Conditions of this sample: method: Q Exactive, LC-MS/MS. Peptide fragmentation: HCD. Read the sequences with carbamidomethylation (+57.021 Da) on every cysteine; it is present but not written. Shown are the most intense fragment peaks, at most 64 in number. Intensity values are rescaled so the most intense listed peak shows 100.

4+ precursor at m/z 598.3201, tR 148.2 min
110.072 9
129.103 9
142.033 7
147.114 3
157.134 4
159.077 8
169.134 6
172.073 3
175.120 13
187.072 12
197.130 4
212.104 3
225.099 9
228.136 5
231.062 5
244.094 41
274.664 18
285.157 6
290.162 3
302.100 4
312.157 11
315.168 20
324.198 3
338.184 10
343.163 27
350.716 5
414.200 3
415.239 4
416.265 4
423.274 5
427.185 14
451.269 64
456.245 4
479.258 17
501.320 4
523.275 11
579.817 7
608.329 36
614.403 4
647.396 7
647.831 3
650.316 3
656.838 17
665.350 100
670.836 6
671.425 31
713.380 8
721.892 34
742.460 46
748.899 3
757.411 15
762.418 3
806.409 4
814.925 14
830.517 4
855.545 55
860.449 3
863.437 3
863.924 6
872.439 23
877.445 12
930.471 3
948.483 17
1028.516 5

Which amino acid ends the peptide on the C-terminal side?
Residue: arginine (R).

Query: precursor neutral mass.
2389.251 Da, found by subtracting 1.00728 from the m/z and multiplying the difference by 4.

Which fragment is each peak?
175.120 is y1, 416.265 is y3, 350.716 is y5^2+, 415.239 is y6^2+, 523.275 is y8^2+, 579.817 is y9^2+, 608.329 is y10^2+, 665.350 is y11^2+, 721.892 is y12^2+, 757.411 is y13^2+, 814.925 is y14^2+, 872.439 is y15^2+, 225.099 is b2, 338.184 is b3, 451.269 is b4, 274.664 is b5^2+, 647.396 is b6, 324.198 is b6^2+, 762.418 is b7, 877.445 is b8, 948.483 is b9, 1028.516 is y8-NH3, 656.838 is y11-NH3^2+, 713.380 is y12-NH3^2+, 748.899 is y13-NH3^2+, 806.409 is y14-NH3^2+, 863.437 is y15-H2O^2+, 863.924 is y15-NH3^2+, 930.471 is b9-H2O, 423.274 is a4, 159.077 is int. DA-CO, 169.134 is int. PV-CO, 172.073 is int. NG, 187.072 is int. DA, 197.130 is int. PV, 228.136 is int. IN, 231.062 is int. DD, 285.157 is int. ING, 302.100 is int. DDA, 312.157 is int. PVD, 414.200 is int. DAIN, 427.185 is int. PVDD, 110.072 is immonium H

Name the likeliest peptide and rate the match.
HSLLPVDDAINGLSEEQRQLR
Assignment confidence: 0.99
Other candidates: none in contention

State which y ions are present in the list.
y1, y3, y5, y6, y8, y9, y10, y11, y12, y13, y14 and y15.